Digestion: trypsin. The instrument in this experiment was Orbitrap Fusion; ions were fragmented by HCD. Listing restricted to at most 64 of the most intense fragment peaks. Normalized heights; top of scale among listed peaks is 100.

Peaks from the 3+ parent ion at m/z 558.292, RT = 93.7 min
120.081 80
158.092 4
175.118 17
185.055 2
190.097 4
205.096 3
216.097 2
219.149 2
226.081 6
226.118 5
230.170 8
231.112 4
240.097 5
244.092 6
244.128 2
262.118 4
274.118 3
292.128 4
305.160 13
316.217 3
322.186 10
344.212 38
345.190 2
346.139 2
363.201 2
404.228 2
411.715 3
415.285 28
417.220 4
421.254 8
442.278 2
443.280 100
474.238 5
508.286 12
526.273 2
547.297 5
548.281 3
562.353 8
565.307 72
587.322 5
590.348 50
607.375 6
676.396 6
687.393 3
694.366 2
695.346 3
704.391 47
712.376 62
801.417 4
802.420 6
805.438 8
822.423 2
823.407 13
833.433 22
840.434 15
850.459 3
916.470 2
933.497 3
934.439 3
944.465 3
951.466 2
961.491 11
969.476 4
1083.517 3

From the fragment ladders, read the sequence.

Since the precursor at m/z 558.292 has charge 3+, its neutral mass is 1671.854 Da.

y ladder as read from the C-terminus, with water plus a proton (19.018) as the base:
y1 175.118: +156.100 = R
y2 322.186: +147.068 = F
y3 421.254: +99.068 = V
y4 508.286: +87.032 = S
y5 565.307: +57.021 = G
y6 712.376: +147.069 = F
y7 840.434: +128.058 = Q
y8 969.476: +129.042 = E
y9 1083.517: +114.041 = N
From the final y ion to the full peptide (MH+): 589.34 = unidentified residues

The b ladder begins at 1.007 (a proton) and is read from the N-terminus:
b1 344.212: +343.205 = N with the terminal +229.16
b2 443.280: +99.068 = V
b3 590.348: +147.068 = F
b4 704.391: +114.043 = N
b5 833.433: +129.042 = E
b6 961.491: +128.058 = Q

Peptide matched to the spectrum: [+229.1629]-NVFNEQFGSVFR, computed mass 1671.857 Da.

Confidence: secure, 99%
What each peak is: y1 175.118, y2 322.186, y3 421.254, y4 508.286, y5 565.307, y6 712.376, y7 840.434, y8 969.476, y9 1083.517, b1 344.212, b2 443.280, b3 590.348, b4 704.391, b5 833.433, b6 961.491, y1-NH3 158.092, y2-NH3 305.160, y3-NH3 404.228, y5-H2O 547.297, y5-NH3 548.281, y6-H2O 694.366, y6-NH3 695.346, y7-H2O 822.423, y7-NH3 823.407, y7-H2O 2+ 411.715, y8-H2O 951.466, b6-NH3 944.465, a1 316.217, a2 415.285, a3 562.353, a4 676.396, a5 805.438, a6 933.497, internal-FG 205.096, internal-NE-CO 216.097, internal-NE-H2O 226.081, internal-GSV-H2O 226.118, internal-NE 244.092, internal-GSV 244.128, internal-FN 262.118, internal-FGS-H2O 274.118, internal-FGS 292.128, imm F 120.081, tag ion 230.170